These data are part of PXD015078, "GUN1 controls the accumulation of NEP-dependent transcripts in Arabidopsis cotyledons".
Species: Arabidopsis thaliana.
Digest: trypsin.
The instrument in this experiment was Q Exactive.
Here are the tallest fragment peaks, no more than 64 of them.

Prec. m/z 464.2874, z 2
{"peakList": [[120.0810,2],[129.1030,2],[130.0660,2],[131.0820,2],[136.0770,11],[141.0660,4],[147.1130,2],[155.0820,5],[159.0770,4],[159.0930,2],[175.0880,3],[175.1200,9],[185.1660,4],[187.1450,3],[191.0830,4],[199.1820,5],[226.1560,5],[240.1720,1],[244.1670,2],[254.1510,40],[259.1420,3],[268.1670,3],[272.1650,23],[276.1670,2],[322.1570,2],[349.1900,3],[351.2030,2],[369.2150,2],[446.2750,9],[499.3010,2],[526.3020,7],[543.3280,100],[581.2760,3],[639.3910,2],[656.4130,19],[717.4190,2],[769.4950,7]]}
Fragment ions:
175.1200: y1+
276.1670: y2+
446.2750: y4+
543.3280: y5+
656.4130: y6+
769.4950: y7+
159.0770: b2+
272.1650: b3+
259.1420: y2-NH3+
526.3020: y5-NH3+
639.3910: y6-NH3+
141.0660: b2-H2O+
254.1510: b3-H2O+
131.0820: a2+
244.1670: a3+
155.0820: int. PG
268.1670: int. LPG
369.2150: int. PGIT
Leading candidate: GTILPGITR
P(correct): 0.99
Error: +5.7 ppm
Matched intensity: 81%
Order taken from the database: G1-T2, G6-I7